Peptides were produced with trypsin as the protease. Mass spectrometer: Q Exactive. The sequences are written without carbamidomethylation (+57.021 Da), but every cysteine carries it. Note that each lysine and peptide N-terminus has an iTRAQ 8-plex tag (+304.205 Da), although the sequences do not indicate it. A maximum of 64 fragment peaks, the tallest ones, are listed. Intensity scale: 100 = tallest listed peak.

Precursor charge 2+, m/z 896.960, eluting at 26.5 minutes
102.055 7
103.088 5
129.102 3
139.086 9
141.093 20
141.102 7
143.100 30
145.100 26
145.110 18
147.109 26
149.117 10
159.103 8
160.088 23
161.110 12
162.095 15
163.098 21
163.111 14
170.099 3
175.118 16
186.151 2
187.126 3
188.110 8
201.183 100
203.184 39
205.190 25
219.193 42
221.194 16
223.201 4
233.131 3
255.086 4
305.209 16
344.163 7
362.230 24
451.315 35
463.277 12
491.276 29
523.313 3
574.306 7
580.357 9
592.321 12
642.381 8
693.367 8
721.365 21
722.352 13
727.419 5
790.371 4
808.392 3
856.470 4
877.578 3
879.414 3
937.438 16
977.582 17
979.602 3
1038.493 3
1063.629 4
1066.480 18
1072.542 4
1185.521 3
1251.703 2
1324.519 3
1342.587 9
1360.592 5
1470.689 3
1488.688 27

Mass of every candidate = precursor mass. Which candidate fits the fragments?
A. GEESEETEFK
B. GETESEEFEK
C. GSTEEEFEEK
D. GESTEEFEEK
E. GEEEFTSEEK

GETESEEFEK, candidate B. Match counts for b and y ions: 6 for A, 13 for B, 7 for C, 8 for D and 5 for E.

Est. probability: 99%
Annotated peaks:
  451.315 y1
  491.276 b2
  362.230 b1
  721.365 b4
  1066.480 b7
  305.209 intact tag
  937.438 b6
  592.321 b3
  463.277 a2
  1342.587 b9
  580.357 y2
  693.367 a4
  574.306 b3-H2O
  102.055 E immonium
  727.419 y3
  790.371 b5-H2O
  856.470 y4
  1072.542 y6
  808.392 b5